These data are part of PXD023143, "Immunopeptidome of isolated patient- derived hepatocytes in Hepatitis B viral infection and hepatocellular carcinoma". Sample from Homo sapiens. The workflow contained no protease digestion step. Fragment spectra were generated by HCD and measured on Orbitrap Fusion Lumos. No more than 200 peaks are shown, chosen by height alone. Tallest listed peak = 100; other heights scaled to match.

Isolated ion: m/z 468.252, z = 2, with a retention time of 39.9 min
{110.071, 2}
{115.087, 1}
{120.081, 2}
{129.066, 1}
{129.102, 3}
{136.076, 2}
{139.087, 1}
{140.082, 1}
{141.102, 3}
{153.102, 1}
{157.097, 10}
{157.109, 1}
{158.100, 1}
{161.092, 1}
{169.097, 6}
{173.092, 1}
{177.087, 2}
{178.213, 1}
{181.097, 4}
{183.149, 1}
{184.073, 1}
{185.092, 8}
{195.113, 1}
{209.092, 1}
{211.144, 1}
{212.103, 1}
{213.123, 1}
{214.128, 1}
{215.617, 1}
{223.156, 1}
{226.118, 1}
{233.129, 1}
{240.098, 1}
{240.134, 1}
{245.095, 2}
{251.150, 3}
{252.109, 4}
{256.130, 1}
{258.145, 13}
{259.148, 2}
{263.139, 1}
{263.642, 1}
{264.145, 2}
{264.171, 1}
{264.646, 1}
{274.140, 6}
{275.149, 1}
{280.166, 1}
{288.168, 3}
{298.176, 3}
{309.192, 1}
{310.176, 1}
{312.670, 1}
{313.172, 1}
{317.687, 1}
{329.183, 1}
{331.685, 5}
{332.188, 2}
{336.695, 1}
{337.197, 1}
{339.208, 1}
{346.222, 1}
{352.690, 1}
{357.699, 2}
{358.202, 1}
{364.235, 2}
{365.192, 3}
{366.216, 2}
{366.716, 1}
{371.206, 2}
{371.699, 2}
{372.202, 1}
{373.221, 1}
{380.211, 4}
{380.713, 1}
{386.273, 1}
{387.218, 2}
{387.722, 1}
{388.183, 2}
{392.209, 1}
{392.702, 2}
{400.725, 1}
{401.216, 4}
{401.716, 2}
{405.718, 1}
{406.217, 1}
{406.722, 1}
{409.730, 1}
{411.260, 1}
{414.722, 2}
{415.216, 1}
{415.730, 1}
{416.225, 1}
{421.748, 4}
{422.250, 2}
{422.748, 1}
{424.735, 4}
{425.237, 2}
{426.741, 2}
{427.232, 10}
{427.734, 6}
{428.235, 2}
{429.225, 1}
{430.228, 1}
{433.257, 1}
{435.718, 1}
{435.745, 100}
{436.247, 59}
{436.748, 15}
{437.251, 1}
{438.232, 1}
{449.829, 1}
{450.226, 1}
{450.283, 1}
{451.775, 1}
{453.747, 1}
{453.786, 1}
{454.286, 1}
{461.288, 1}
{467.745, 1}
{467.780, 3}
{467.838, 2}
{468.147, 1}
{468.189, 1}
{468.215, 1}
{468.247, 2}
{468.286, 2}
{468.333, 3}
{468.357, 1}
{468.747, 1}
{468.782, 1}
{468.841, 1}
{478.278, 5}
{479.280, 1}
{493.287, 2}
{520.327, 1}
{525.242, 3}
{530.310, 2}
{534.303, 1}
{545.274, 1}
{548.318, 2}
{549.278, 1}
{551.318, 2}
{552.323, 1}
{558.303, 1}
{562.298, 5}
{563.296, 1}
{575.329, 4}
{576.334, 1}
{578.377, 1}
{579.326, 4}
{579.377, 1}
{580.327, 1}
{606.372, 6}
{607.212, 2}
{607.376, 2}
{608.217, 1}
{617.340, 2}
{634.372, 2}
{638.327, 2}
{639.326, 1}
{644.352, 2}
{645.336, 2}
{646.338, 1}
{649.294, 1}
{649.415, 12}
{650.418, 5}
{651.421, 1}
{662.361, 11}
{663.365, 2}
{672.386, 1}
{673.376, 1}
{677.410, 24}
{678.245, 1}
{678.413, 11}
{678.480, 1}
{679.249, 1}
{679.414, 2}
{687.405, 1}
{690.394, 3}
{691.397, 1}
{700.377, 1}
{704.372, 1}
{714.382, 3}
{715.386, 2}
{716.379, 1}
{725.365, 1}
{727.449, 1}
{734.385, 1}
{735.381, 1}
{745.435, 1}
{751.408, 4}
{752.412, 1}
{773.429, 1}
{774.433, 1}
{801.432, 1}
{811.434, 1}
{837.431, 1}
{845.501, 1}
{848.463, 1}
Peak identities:
m/z 177.087: y2 +SA
m/z 274.140: y3 +P
m/z 388.183: y4 +N
m/z 525.242: y5 +H
m/z 638.327: y6 +L
m/z 751.408: y7 +L
m/z 848.463: y8 +P
m/z 424.735: y8++
m/z 185.092: b2 +SP
m/z 298.176: b3 +L
m/z 411.260: b4 +L
m/z 548.318: b5 +H
m/z 662.361: b6 +N
m/z 331.685: b6++
m/z 380.211: b7++ +P
m/z 256.130: y3-H2O
m/z 734.385: y7-NH3
m/z 416.225: y8-NH3++
m/z 280.166: b3-H2O
m/z 530.310: b5-H2O
m/z 644.352: b6-H2O
m/z 645.336: b6-NH3
m/z 371.206: b7-H2O++
m/z 371.699: b7-NH3++
m/z 414.722: b8-H2O++
m/z 415.216: b8-NH3++
m/z 157.097: a2
m/z 520.327: a5
m/z 468.247: p++
m/z 364.235: int. LLH
m/z 365.192: int. LHN
m/z 461.288: int. PLLH
m/z 478.278: int. LLHN
m/z 575.329: int. PLLHN
m/z 672.386: int. PLLHNP
m/z 110.071: immonium H
m/z 158.100: a2 isotope
m/z 332.188: b6++ isotope
m/z 372.202: b7-NH3++ isotope
m/z 380.713: b7++ isotope
m/z 425.237: y8++ isotope
m/z 479.280: int. LLHN isotope
m/z 576.334: int. PLLHN isotope
m/z 639.326: y6 isotope
m/z 646.338: b6-NH3 isotope
m/z 663.365: b6 isotope
m/z 752.412: y7 isotope
Candidates, best first:
  SPLLHNPSA (0.99)
Backbone bonds with an ion: 7 of 8
Protein: Phosphopentomutase (PGM2, Q96G03)
Taxon: Homo sapiens
Neutral mass: 934.489 Da
Residues the ladder does not order: S8-A9